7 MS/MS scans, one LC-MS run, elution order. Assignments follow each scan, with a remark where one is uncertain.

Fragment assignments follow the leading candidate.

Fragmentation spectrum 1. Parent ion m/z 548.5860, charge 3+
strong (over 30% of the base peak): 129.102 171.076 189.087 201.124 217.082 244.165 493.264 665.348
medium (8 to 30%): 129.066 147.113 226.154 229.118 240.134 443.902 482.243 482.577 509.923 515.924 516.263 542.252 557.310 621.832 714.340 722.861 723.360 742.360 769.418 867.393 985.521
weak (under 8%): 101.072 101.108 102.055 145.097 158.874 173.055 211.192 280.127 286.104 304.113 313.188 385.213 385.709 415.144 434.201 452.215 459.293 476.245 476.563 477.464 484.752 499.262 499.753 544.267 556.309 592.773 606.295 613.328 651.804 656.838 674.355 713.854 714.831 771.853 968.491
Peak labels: 129.102 (y1-H2O) | 493.264 (y9-H3PO4^2) | 665.348 (y12-H3PO4^2) | 244.165 (y2) | 217.082 (b2) | 189.087 (a2) | 557.310 (y10-H3PO4^2) | 516.263 (precursor-H3PO4^3 iso1) | 985.521 (y9-H3PO4) | 147.113 (y1) | 723.360 (y13-H3PO4^2 iso1) | 722.861 (y13-H3PO4^2) | 714.340 (y12^2) | 515.924 (precursor-H3PO4^3) | 542.252 (y9^2) | 226.154 (y2-H2O) | 621.832 (y11-H3PO4^2) | 651.804 (b12-H3PO4^2) | 606.295 (y10^2) | 304.113 (b3) | 313.188 (y3-H3PO4) | 101.072 (imm Q) | 771.853 (y13^2) | 544.267 (b10-H2O^2) | 476.563 (y12^3) | 415.144 (b4-H2O) | 102.055 (imm E) | 101.108 (imm K) | 286.104 (b3-H2O)
Likeliest peptide: TDSEKPFRGSQS(ph)PK, 85% / TDSEKPFRGS(ph)QSPK, 10%
The peaks do not settle the modification site.
PTMs: phosphorylation on S12
Taxon: Homo sapiens
Order not shown by the fragments: P6-S12

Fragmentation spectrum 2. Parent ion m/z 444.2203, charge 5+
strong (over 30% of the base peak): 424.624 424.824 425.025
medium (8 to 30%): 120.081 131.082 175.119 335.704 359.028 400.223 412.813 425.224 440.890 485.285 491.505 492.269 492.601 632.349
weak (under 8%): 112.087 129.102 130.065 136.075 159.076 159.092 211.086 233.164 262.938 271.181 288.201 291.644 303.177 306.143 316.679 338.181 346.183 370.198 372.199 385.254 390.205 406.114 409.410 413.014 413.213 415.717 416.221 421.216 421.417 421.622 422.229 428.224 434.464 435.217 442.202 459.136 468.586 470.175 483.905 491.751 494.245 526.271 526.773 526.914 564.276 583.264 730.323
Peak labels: 424.624 (precursor-H3PO4^5) | 424.824 (precursor-H3PO4^5 iso1) | 425.025 (precursor-H3PO4^5 iso2) | 335.704 (y5^2) | 425.224 (precursor-H3PO4^5 iso3) | 400.223 (y6^2) | 175.119 (y1) | 422.229 (y10^3) | 271.181 (y4^2) | 159.092 (imm W) | 385.254 (y3) | 112.087 (imm R-NH3) | 442.202 (b4-H3PO4) | 288.201 (y2)
Likeliest peptide: RS(ph)ESWARPRPDEERPLR, 55% / RSES(ph)WARPRPDEERPLR, 45%
The peaks do not settle the modification site.
Taxon: Homo sapiens

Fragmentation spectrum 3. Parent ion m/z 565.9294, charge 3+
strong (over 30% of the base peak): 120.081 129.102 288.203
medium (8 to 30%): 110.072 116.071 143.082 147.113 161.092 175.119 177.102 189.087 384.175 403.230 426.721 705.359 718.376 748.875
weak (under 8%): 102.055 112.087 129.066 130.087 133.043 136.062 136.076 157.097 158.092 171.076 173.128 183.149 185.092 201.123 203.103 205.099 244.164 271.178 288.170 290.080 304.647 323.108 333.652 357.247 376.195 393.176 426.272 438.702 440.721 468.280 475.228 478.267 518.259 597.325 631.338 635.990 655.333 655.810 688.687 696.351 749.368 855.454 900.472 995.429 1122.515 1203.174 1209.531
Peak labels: 288.203 (y2) | 161.092 (a2) | 175.119 (y1) | 748.875 (y13-H3PO4^2) | 718.376 (y6) | 189.087 (b2) | 384.175 (b7-H3PO4^2) | 705.359 (y12-H3PO4^2) | 110.072 (imm H) | 403.230 (y3) | 440.721 (b8-H3PO4^2) | 171.076 (b2-H2O) | 518.259 (y4) | 201.123 (internal LS) | 597.325 (y10-H3PO4^2) | 271.178 (y2-NH3) | 631.338 (y5) | 112.087 (imm R-NH3) | 173.128 (internal LS-CO) | 900.472 (y8-H3PO4) | 158.092 (y1-NH3)
Likeliest peptide: TSTDRHS(ph)LSLDDIR, 95%
PTMs: phosphorylation on S7
Taxon: Homo sapiens
Order not shown by the fragments: T1-S2, T3-L8

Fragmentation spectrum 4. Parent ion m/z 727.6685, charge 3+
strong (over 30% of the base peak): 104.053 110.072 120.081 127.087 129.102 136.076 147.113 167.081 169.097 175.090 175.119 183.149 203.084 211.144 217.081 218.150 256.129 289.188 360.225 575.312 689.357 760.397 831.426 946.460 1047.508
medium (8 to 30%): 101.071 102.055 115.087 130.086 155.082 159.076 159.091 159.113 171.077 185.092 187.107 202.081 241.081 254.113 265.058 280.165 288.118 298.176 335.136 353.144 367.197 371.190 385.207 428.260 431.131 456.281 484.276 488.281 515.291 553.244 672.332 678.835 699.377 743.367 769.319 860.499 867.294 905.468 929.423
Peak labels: 689.357 (y7) | 760.397 (y8) | 129.102 (y1-H2O) | 946.460 (y10) | 575.312 (y6) | 147.113 (y1) | 831.426 (y9) | 104.053 (imm M) | 175.090 (internal AM-CO) | 183.149 (internal PL-CO) | 256.129 (b3-H2O) | 218.150 (y2) | 167.081 (internal SP-H2O) | 211.144 (internal PL) | 217.081 (internal TD) | 203.084 (internal AM) | 289.188 (y3) | 1047.508 (y11) | 360.225 (y4) | 169.097 (b2-H2O) | 185.092 (internal SP) | 130.086 (y1-NH3) | 484.276 (b5) | 187.107 (b2) | 280.165 (internal SPL-H2O) | 456.281 (a5) | 672.332 (y7-NH3) | 905.468 (b10-H3PO4) | 101.071 (imm Q) | 159.113 (a2) | 488.281 (y5) | 288.118 (internal TDA) | 265.058 (internal PS(ph)) | 298.176 (internal SPL) | 159.076 (internal SA) | 385.207 (internal SSPL) | 929.423 (y10-NH3) | 202.081 (internal NS) | 743.367 (y8-NH3) | 371.190 (b4)
Likeliest peptide: VSSPLPS(ph)PSAMTDAANSQAAAK, 70% / VSSPLPSPS(ph)AMTDAANSQAAAK, 25%
The peaks do not settle the modification site.
Taxon: Homo sapiens

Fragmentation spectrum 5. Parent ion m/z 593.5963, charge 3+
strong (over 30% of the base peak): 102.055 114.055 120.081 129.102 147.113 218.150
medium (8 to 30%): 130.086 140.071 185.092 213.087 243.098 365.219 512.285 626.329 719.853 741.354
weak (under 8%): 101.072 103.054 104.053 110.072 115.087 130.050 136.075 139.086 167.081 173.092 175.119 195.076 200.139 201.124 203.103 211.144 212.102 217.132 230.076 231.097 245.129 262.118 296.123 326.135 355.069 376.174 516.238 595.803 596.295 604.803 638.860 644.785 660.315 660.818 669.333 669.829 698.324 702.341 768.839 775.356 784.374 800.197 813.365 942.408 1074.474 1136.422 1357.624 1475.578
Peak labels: 120.081 (imm F) | 102.055 (imm E) | 147.113 (y1) | 114.055 (b1) | 129.102 (y1-H2O) | 218.150 (y2) | 130.086 (y1-NH3) | 365.219 (y3) | 719.853 (y12-H3PO4^2) | 213.087 (internal ET-H2O) | 243.098 (b2) | 626.329 (y5) | 512.285 (y4) | 741.354 (y6) | 604.803 (y10-H3PO4^2) | 203.103 (internal ET-CO) | 200.139 (y2-H2O) | 201.124 (y2-NH3) | 669.333 (y11-H3PO4^2) | 231.097 (internal ET) | 262.118 (internal NF) | 326.135 (b3-H2O) | 1136.422 (b9-NH3) | 768.839 (y12^2) | 784.374 (y13-H3PO4^2) | 644.785 (y10-H2O^2) | 230.076 (internal DN) | 516.238 (internal TEER)
Likeliest peptide: (ac)-AETEERS(ph)LDNFFAK, 90%
PTMs: acetylation on the N-terminus and phosphorylation on S7
Taxon: Homo sapiens
Order not shown by the fragments: T3-L8

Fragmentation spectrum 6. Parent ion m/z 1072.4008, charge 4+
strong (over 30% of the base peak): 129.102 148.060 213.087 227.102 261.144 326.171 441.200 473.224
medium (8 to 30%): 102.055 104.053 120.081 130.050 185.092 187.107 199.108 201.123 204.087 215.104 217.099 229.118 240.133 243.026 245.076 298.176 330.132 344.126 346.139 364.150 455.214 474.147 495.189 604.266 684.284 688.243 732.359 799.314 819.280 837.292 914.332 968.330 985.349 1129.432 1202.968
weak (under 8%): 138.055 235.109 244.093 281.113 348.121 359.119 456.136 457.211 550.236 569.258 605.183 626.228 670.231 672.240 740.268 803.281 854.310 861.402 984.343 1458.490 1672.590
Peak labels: 473.224 (y4) | 326.171 (internal DLP) | 148.060 (y1) | 261.144 (y2) | 441.200 (internal PEVD) | 120.081 (imm F) | 604.266 (y5) | 102.055 (imm E) | 455.214 (y4-H2O) | 364.150 (b3) | 985.349 (b8) | 732.359 (y6) | 346.139 (b3-H2O) | 130.050 (y1-H2O) | 837.292 (b7-NH3) | 104.053 (imm M) | 495.189 (b4) | 344.126 (internal MPD) | 217.099 (b2-H2O) | 968.330 (b8-NH3) | 330.132 (internal DVD) | 854.310 (b7) | 861.402 (y7) | 359.119 (internal GGDE) | 235.109 (b2) | 1672.590 (b15) | 348.121 (internal SEM) | 569.258 (internal PEVDGA) | 1458.490 (b13) | 244.093 (internal DGA) | 457.211 (internal MPDL) | 626.228 (b5) | 740.268 (b6)
Likeliest peptide: FSEMMNNMGGDEDVDLPEVDGADDDSQDS(ph)DDEKMPDLE, 65% / FSEMMNNMGGDEDVDLPEVDGADDDS(ph)QDSDDEKMPDLE, 25%
The peaks do not settle the modification site.
Taxon: Homo sapiens

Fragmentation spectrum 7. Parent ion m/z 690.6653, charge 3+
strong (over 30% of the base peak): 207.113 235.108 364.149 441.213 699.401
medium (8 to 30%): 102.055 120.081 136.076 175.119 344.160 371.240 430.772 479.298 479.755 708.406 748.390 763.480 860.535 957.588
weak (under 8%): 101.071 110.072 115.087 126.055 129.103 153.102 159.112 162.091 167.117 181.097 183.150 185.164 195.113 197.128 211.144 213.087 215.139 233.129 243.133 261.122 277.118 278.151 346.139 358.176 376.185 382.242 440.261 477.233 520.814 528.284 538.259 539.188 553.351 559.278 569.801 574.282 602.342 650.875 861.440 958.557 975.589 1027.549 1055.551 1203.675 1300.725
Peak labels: 207.113 (a2) | 235.108 (b2) | 364.149 (b3) | 957.588 (y9-H3PO4) | 120.081 (imm F) | 748.390 (y13-H3PO4^2) | 371.240 (y3) | 136.076 (imm Y) | 860.535 (y8-H3PO4) | 763.480 (y7-H3PO4) | 175.119 (y1) | 479.755 (y8^2) | 430.772 (y8-H3PO4^2) | 479.298 (y9-H3PO4^2) | 102.055 (imm E) | 183.150 (internal LP-CO) | 195.113 (internal PP) | 553.351 (y5-H3PO4) | 528.284 (y9^2) | 215.139 (internal EL-CO) | 197.128 (internal PV) | 1055.551 (y9) | 358.176 (internal PPY) | 243.133 (internal EL) | 539.188 (internal PPYT(ph)) | 211.144 (internal LP) | 440.261 (y4-H3PO4) | 277.118 (internal FE) | 233.129 (internal PY-CO) | 569.801 (y10-H3PO4^2) | 261.122 (internal PY) | 382.242 (y7-H3PO4^2) | 574.282 (b5) | 477.233 (b4) | 167.117 (internal PP-CO) | 346.139 (b3-H2O)
Likeliest peptide: SFELPPYT(ph)PPPILS(ph)PVR, 98%
PTMs: phosphorylation on T8 and phosphorylation on S14
Taxon: Homo sapiens
Order not shown by the fragments: S1-F2, P6-T8, P10-S14, P15-V16

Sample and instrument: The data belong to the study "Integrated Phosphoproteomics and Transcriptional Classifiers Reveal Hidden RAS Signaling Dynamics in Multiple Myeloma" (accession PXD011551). The sample was taken from Homo sapiens. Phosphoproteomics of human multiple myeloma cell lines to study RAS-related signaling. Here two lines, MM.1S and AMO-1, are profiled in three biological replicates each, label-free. The sample: health: multiple myeloma; strain: AMO-1; extract: phosphopeptide enrichment (Fe3+-IMAC). Digestion enzyme: trypsin. The peptide ions were fragmented by HCD; the mass spectrometer was Q Exactive Plus.